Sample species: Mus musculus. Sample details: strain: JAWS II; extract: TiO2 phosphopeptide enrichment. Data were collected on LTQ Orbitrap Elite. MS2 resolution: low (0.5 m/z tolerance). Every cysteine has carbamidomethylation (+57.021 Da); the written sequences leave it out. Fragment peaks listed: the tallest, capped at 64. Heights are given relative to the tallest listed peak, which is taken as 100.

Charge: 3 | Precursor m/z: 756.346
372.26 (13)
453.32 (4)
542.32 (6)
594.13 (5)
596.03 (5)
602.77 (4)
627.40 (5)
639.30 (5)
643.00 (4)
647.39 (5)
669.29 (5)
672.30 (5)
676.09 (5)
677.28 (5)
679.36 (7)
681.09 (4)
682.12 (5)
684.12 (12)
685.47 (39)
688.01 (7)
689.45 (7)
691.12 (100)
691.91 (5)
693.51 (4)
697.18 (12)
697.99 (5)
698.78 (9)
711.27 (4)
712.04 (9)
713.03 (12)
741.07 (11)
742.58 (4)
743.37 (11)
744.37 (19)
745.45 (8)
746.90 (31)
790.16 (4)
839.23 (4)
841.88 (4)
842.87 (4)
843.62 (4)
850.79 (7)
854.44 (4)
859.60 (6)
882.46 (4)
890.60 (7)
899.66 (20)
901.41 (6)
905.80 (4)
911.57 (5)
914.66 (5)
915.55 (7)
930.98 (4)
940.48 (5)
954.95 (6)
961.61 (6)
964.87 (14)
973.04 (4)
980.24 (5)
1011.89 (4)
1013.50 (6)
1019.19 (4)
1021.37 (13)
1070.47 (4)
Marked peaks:
y(3) 372.26
y(5) 542.32
y(6) 689.45
y(17)(2+) 1013.50
y(13)-H3PO4(2+) 743.37
y(17)-H3PO4(2+) 964.87
y(18)-H3PO4(2+) 1021.37
b(13)-H3PO4(2+) 741.07
b(15)-H3PO4(2+) 842.87
b(18)-H3PO4(2+) 1011.89
y(15)(2+) or b(16)-H3PO4(2+) 899.66
Sequence: KIVETINS(ph)DS(ph)DSEFGIPKK
P(correct): 75%
Other possibilities: KIVET(ph)INSDS(ph)DSEFGIPKK, probability 10%; KIVETINS(ph)DSDS(ph)EFGIPKK, probability 10%
Observed mass: 2266.016 Da